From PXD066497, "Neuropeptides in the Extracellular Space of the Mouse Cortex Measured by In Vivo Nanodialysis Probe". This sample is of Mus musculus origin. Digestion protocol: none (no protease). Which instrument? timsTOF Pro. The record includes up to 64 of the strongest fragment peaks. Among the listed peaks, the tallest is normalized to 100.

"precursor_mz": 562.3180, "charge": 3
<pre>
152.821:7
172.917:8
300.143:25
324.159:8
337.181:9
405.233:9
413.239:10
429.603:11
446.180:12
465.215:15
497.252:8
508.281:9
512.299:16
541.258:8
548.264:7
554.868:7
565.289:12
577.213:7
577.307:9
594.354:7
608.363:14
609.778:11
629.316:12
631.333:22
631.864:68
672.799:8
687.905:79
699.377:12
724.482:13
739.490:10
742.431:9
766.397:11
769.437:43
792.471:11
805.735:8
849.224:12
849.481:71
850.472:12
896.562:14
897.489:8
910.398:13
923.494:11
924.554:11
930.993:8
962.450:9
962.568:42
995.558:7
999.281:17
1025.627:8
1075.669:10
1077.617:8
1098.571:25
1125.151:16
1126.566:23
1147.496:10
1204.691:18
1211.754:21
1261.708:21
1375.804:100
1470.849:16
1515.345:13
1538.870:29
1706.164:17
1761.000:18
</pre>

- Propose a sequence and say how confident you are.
  1) FYIGEIIGKRGIVGY | high

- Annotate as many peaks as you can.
    413.24 int. IGEI
  508.28 y5
  594.35 y11-NH3++
  687.91 y13++
  769.44 y14++
  792.47 y7
  849.48 y8
  962.57 y9
  1075.67 y10
  1204.69 y11
  1261.71 y12

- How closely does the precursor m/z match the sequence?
  With a calculated m/z of 562.3189, the error comes to -1.6 ppm.